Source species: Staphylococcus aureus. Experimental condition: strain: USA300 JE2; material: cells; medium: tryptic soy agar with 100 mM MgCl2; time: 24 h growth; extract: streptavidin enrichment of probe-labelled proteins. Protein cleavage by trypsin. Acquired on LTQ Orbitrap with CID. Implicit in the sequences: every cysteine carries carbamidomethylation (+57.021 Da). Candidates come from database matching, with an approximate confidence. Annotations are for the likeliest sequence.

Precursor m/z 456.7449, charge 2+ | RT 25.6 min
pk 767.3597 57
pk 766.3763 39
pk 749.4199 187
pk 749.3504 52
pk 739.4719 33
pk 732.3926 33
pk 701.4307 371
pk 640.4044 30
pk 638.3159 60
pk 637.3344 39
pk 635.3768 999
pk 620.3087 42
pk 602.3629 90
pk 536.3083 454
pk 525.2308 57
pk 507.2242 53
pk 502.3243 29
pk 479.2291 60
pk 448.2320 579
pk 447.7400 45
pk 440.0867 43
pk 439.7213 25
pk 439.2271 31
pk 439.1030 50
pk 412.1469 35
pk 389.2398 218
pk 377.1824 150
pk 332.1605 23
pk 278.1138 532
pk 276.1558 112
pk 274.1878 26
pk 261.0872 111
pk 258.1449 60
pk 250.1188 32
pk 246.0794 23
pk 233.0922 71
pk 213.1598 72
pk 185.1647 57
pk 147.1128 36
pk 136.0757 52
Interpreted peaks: 635.3768 -> y5; 448.2320 -> parent-NH3++; 278.1138 -> b2; 536.3083 -> y4; 389.2398 -> y3; 749.4199 -> y6; 377.1824 -> b3; 276.1558 -> y2; 261.0872 -> b2-NH3; 258.1449 -> y2-H2O; 507.2242 -> b4-NH3; 136.0757 -> imm. Y; 749.3504 -> b6-NH3; 447.7400 -> parent-H2O++; 620.3087 -> b5-NH3; 766.3763 -> b6; 637.3344 -> b5; 147.1128 -> y1; 732.3926 -> y6-NH3; 250.1188 -> a2
Top hit: YNVFIEK
Reliability: 99%
Formula: C44H65N9O12 | Calculated mass: 911.4753 Da | Mass error: -0.0 ppm | Explained intensity: 75% | Cleavages seen: 6 of 6 | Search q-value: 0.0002 | Source protein: Succinate--CoA ligase [ADP-forming] subunit beta (sucC, P66871) | Protein positions: 185-191 | Species: Staphylococcus aureus | Precursor neutral mass: 911.475 Da | Stretches of unproven order: none